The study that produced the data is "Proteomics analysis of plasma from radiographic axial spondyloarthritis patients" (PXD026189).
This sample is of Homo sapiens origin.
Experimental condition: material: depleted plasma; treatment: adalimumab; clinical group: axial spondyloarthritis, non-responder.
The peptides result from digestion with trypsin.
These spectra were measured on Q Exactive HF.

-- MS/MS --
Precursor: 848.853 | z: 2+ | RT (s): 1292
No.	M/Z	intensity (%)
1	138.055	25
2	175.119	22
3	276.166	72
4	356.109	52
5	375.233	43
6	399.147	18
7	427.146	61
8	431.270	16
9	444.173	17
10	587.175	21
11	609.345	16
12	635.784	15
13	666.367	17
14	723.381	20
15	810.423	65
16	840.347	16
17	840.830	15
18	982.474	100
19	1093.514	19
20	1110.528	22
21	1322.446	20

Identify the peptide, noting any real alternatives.
  (pyro)-QEDAC(cam)QGDSGGPHVTR (0.99)

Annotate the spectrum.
[(175.119, "y1"), (276.166, "y2"), (375.233, "y3"), (609.345, "y5"), (666.367, "y6"), (723.381, "y7"), (810.423, "y8"), (982.474, "y10"), (1110.528, "y11"), (635.784, "y12^2+"), (356.109, "b3"), (427.146, "b4"), (587.175, "b5"), (840.347, "parent-NH3^2+")]